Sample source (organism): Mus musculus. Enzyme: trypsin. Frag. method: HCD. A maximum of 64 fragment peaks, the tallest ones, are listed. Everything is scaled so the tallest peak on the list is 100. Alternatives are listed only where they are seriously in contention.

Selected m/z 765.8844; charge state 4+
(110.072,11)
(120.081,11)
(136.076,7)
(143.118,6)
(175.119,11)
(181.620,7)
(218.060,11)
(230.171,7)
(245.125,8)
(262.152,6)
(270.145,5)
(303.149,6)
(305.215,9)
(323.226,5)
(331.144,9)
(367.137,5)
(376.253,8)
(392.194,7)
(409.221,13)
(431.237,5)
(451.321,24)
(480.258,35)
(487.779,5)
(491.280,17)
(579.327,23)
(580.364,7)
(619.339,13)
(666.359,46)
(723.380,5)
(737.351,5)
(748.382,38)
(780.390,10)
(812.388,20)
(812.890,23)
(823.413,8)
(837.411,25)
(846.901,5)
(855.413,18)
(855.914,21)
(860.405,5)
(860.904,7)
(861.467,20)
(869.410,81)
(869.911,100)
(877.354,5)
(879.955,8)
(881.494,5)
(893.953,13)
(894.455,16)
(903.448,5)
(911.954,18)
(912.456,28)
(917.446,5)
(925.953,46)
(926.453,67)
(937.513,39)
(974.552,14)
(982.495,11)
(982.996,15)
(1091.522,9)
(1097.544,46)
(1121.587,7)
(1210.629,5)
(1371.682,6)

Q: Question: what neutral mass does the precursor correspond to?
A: The expression (m/z − 1.00728) × 4 evaluates to 3059.508 Da.

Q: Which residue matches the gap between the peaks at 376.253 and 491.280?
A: The two peaks differ by 115.027; this matches aspartate (D), residue mass 115.027.

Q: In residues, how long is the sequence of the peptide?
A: It has 24 residues.

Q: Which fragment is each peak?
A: y1 +R (175.119); y2 +S (262.152); y3 +F (409.221); y4 +A (480.258); y5 +V (579.327); y6 +S (666.359); y9 +GIT (937.513); y10 +C[Carbamidomethyl] (1097.544); y11 +I (1210.629); b1 +[TMTpro]-A (376.253); b2 +D (491.280); b3 +Q (619.339); b4 +E (748.382); b5 +L (861.467); b6 +L (974.552); b7 +M[Oxidation] (1121.587); b9 +YS (1371.682); b11²⁺ +HD (812.388); b12²⁺ +N (869.410); b13²⁺ +I (925.953); b14²⁺ +I (982.495); y2-NH3 (245.125); y3-NH3 (392.194); y19-H2O²⁺ (1091.522); b12-H2O²⁺ (860.405); b12-NH3²⁺ (860.904); b13-NH3²⁺ (917.446); int(C[Carbamidomethyl]G) (218.060); int(IC[Carbamidomethyl]G) (331.144); int(HDN) (367.137); Imm-H (110.072); Imm-F (120.081); Imm-Y (136.076); tag ion (305.215); b11²⁺ isotope (812.890); b12²⁺ isotope (869.911); b13²⁺ isotope (926.453); b14²⁺ isotope (982.996)

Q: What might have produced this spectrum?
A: {"[TMTpro]-ADQELLM[Oxidation]YSHDNIIC[Carbamidomethyl]GITSVAFSR": "very strong"}

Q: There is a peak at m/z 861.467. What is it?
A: The signal at m/z 861.467 is annotated b5: the first 5 residues (ADQEL), charge 1+.

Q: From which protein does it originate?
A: Guanine nucleotide-binding protein G(I)/G(S)/G(T) subunit beta-2 (Gnb2, P62880), residues 257 to 280.